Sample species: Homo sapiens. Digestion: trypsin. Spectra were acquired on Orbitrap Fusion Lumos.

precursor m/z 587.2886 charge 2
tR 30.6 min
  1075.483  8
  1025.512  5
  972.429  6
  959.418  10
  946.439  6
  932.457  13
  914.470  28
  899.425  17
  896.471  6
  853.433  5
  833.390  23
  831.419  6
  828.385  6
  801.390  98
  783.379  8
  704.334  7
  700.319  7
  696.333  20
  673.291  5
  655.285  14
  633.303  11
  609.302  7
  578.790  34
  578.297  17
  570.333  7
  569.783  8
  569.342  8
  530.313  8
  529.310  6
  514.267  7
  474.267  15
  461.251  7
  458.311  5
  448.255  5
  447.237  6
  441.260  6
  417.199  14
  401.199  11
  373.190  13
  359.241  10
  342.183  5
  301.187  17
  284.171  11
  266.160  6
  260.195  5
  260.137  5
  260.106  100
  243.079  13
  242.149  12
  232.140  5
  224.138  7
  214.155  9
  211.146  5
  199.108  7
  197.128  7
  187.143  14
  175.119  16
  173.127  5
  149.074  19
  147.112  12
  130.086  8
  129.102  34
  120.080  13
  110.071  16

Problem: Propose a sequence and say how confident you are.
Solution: {"MQLPAGEYHK": 0.99}

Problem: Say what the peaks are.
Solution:
* 110.071 = H immonium
* 129.102 = y1-H2O+
* 130.086 = y1-NH3+
* 147.112 = y1+
* 211.146 = int(LP)
* 214.155 = int(QL-CO)
* 242.149 = int(QL)
* 243.079 = b2-NH3+
* 260.106 = b2+
* 266.160 = y2-H2O+
* 284.171 = y2+
* 373.190 = b3+
* 401.199 = y7++
* 447.237 = y3+
* 633.303 = y5+
* 655.285 = int(PAGEYH)
* 704.334 = y6+
* 783.379 = y7-H2O+
* 801.390 = y7+
* 896.471 = y8-H2O+
* 914.470 = y8+
* 1025.512 = y9-NH3+

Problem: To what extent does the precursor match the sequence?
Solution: Against the calculated m/z of 587.2897, the error is -1.9 ppm.

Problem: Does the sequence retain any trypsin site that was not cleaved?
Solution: No missed cleavages.

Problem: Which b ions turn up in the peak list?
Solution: b2 and b3.

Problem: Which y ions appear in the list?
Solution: y1, y2, y3, y5, y6, y7 and y8.